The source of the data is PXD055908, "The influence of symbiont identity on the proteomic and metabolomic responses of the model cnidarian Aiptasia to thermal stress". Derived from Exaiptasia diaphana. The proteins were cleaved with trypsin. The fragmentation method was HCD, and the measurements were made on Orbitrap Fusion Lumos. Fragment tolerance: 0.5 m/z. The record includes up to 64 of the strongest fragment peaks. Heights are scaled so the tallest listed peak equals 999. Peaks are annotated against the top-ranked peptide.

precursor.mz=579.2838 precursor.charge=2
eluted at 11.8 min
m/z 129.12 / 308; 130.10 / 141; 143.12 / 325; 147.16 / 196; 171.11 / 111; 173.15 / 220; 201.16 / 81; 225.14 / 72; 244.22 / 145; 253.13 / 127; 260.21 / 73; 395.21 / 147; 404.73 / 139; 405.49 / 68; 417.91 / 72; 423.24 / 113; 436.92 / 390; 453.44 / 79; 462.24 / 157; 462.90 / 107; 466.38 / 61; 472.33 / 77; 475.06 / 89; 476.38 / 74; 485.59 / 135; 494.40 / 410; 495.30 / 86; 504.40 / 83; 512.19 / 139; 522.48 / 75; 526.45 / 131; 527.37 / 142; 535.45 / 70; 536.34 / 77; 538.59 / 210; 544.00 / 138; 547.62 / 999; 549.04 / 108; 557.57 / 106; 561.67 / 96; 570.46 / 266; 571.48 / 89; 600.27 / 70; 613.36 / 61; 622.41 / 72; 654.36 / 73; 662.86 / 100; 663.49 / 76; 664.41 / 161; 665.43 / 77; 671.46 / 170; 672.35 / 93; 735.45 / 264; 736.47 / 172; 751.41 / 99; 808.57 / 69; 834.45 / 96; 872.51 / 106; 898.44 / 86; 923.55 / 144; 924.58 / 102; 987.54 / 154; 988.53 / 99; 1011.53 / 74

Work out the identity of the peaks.
494.40,y8^2 or b5
436.92,y7^2
143.12,a2
129.12,y1-H2O
570.46,precursor-H2O^2
735.45,y6
147.16,y1
664.41,y5
987.54,y8
395.21,a4
544.00,y9^2
423.24,b4
171.11,b2
872.51,y7
751.41,b7
988.53,y8+i
898.44,b8
665.43,y5+i
536.34,y4
1011.53,b9
476.38,b5-H2O
260.21,y2
622.41,b6
466.38,a5

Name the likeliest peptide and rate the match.
AVDHAQEM[+15.9949]LK
Assignment confidence: 99%

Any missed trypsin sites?
None.

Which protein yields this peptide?
Tetraspanin (A0A913Y1N2), residues 137 to 146; it is shared, with other genes numbering 1.